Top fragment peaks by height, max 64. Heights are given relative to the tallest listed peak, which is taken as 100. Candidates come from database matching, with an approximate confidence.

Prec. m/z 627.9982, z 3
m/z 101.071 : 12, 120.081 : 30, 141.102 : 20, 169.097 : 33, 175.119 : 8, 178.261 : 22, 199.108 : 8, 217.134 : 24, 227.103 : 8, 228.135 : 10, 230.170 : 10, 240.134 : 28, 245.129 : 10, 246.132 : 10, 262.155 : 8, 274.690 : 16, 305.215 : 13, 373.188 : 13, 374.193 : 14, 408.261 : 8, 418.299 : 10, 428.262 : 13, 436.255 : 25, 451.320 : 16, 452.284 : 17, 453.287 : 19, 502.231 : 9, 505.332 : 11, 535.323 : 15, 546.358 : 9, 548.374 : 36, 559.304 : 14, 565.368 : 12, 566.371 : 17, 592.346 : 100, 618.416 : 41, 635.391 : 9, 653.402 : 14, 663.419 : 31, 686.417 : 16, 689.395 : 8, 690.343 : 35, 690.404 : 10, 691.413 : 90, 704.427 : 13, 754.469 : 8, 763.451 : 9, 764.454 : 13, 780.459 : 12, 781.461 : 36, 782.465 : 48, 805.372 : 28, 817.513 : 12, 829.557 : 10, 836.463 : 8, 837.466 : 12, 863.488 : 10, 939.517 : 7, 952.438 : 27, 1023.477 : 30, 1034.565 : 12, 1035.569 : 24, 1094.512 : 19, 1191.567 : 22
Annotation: 175.119: y1 +R, 428.262: y4 +LT[Dehydrated]G, 559.304: y5 +M, 690.343: y6 +M, 805.372: y7 +D, 952.438: y8 +F, 1023.477: y9 +A, 1094.512: y10 +A, 1191.567: y11 +P, 436.255: b1 +[TMTpro]-M, 535.323: b2 +V, 592.346: b3 +G, 691.413: b4 +V, 408.261: a1, 663.419: a4, 240.134: internal PAA, 502.231: internal PAAFD, 120.081: Imm-F, 305.215: intact tag
Potential peptides:
1. [TMTpro]-MVGVPAAFDMMLT[Dehydrated]GR | fairly high, 85%
Formula: C77[13C]7H137N19[15N]2O21S3
Monoisotopic mass: 1880.9636 Da
Explained intensity: 44%
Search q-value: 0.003
From protein: Trifunctional enzyme subunit alpha, mitochondrial (Hadha, Q8BMS1)
Residues: 191-205
Taxon: Mus musculus
Order not fixed by the main ion series: L12-G14

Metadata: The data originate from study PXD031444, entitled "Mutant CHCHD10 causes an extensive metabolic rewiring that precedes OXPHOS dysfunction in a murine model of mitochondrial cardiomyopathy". Source organism: Mus musculus. Sample conditions: material: heart. The protein sample was treated with trypsin for digestion. Precursors were fragmented using HCD; instrument: Orbitrap Fusion Lumos.